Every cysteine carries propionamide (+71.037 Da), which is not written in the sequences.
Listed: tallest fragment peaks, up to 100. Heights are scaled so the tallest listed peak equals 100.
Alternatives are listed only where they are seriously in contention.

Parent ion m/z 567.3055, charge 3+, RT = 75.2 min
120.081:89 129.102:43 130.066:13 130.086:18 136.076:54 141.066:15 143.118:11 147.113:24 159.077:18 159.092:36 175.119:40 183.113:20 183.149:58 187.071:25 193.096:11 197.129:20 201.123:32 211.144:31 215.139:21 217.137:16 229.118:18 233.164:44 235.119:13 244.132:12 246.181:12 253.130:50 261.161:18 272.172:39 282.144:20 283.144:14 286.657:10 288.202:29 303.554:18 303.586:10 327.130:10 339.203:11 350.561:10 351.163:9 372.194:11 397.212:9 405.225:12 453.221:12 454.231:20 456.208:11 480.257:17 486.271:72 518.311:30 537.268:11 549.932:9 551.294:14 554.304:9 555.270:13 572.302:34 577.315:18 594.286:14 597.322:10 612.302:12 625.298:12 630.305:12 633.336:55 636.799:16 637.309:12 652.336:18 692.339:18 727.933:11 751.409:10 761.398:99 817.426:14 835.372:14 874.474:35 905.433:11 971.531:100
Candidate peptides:
- EVASSVGVPLQDLMVR - 99%
Mods: none | Theoretical neutral mass: 1698.8975 Da | Explained intensity: 35% | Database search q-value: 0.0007 | Protein match: Aspartyl aminopeptidase (DNPEP, Q2HJH1) | Position in protein: 389-404 | Species: Bos taurus | Residues the ladder does not order: E1-V2, A3-G7, M14-V15
Fragment matches:
ion	m/z
y1 +R	175.119
y3 +MV	405.225
y4 +L	518.311
y5 +D	633.336
y6 +Q	761.398
y7 +L	874.474
y8 +P	971.531
y8 2+	486.271
b2 +EV	229.118
b7	630.305
y6-H2O 2+	372.194
b3-H2O	282.144
b5-H2O	456.208
b6-H2O	555.270
b7-H2O	612.302
a2	201.123
int PLQ	339.203
int PLQD	454.231

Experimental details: The sample originates from Bos taurus. The sample: strain: German Holstein; material: kidney cortex and medulla; medium: total mixed ration, 15% crude protein. Proteolytic enzyme: trypsin. Data were collected on Q Exactive HF.